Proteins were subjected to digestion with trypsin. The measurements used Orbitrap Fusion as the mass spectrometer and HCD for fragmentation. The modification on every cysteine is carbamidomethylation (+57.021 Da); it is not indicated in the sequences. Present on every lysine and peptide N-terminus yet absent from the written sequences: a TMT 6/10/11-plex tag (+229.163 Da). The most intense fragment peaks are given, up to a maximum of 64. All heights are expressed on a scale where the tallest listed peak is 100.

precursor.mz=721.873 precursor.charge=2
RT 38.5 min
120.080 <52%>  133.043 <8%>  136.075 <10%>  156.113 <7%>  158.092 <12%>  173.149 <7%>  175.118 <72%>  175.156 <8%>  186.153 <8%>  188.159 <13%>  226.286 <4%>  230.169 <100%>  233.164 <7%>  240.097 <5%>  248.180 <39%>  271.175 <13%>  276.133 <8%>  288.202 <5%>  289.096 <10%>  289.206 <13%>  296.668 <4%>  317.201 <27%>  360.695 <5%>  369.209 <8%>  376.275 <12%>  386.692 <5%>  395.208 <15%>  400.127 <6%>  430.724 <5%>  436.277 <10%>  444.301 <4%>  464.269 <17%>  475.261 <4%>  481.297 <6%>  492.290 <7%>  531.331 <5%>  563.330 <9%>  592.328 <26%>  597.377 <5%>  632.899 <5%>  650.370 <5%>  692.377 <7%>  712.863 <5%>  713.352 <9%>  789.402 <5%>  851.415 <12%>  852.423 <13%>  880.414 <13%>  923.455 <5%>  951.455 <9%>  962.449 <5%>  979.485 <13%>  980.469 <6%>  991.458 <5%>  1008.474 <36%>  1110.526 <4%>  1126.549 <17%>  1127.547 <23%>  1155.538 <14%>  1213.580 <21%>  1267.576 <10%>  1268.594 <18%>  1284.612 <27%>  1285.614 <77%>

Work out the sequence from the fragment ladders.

At charge 2+, a precursor m/z of 721.873 gives a neutral mass of 1441.731 Da.

y series | from C-terminus | start H2O + H+ (19.018):
y1 175.118: +156.100 = R
y2 288.202: +113.084 = L/I
y4 492.290: +204.088 = maybe F + G; order not shown
y5 563.330: +71.040 = A
y7 851.415: +288.085 = maybe C(+57.02) + Q; order not shown
y8 979.485: +128.070 = Q
y9 1126.549: +147.064 = F
MH+ exceeds the last y ion by 316.19, corresponding to S with the terminal +229.16

b series read N-terminus first; origin at a proton (1.007):
b1 317.201: +316.194 = S with the terminal +229.16
b2 464.269: +147.068 = F
b3 592.328: +128.059 = Q
b5 880.414: +288.086 = maybe C(+57.02) + Q; order not shown
b6 951.455: +71.041 = A
b7 1008.474: +57.019 = G
b8 1155.538: +147.064 = F
Beyond the last b ion, up to the whole peptide (MH+, less water): 269.19 = maybe L/I + R; order not shown

Putting the steps together: SFQ<gap 288.086>AGFLR. This is not a full sequence. I and L are not distinguished.

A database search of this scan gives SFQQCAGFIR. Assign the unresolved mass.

The gap of 288.086 is QC(cam), calculated 288.089.
Calculated mass 1441.734 Da; observed 1441.731 Da.

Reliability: 0.99
Peaks accounted for: immonium F = 120.080, immonium C(cam) = 133.043, y1-NH3+ = 158.092, y1+ = 175.118, tag ion = 230.169, y2-NH3+ = 271.175, internal FQ = 276.133, y2+ = 288.202, internal QC = 289.096, a1+ = 289.206, b1+ = 317.201, a2+ = 436.277, b2+ = 464.269, y4-NH3+ = 475.261, y4+ = 492.290, y5+ = 563.330, b3+ = 592.328, p-H2O++ = 712.863, p-NH3++ = 713.352, y7+ = 851.415, a5+ = 852.423, b5+ = 880.414, a6+ = 923.455, b6+ = 951.455, y8-NH3+ = 962.449, y8+ = 979.485, b7-NH3+ = 991.458, b7+ = 1008.474, y9+ = 1126.549, a8+ = 1127.547, b8+ = 1155.538